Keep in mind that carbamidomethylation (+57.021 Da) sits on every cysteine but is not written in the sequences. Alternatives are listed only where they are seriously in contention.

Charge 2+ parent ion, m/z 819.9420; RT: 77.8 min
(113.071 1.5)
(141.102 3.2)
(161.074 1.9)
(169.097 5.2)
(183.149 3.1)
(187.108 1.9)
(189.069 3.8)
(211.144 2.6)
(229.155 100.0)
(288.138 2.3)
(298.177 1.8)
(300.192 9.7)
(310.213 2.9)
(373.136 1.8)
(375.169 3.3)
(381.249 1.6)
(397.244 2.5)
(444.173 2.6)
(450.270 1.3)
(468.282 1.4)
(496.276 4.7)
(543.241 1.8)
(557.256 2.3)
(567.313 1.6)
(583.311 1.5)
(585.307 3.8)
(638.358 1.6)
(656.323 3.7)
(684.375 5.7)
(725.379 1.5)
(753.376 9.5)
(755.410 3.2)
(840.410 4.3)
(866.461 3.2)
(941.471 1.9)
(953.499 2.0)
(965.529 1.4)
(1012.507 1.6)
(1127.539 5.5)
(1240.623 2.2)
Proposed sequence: GMVSPLVADAADIVAPI
Match probability: 99%
PTMs: none | Elemental formula: C73H123N17O23S | Calculated monoisotopic mass: 1637.8698 Da | Precursor error: -0.2 ppm | Share of listed intensity explained: 82% | Taxon: Dehalobacter restrictus | Observed mass: 1637.869 Da
Peak annotations: y2 = 229.16; y3 = 300.19; b2 = 189.07; b3 = 288.14; b4 = 375.17; b6 = 585.31; b7 = 684.38; b8 = 755.41; b10 = 941.47; b11 = 1012.51; b12 = 1127.54; b13 = 1240.62; y2-H2O = 211.14; y4-H2O = 381.25; y9-H2O = 866.46; a2 = 161.07; AP-CO internal = 141.10; AP internal = 169.10; VS internal = 187.11; SPL internal = 298.18; PLV internal = 310.21; DAAD internal = 373.14; VSPL internal = 397.24; PLVAD internal = 496.28; PLVADA internal = 567.31

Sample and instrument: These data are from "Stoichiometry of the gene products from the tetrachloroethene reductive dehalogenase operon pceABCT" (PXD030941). Species sampled: Dehalobacter restrictus. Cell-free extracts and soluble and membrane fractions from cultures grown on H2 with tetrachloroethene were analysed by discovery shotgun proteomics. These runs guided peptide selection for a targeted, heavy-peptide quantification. Cleavage enzyme: trypsin. Precursors were fragmented using HCD; instrument: Orbitrap Exploris 480.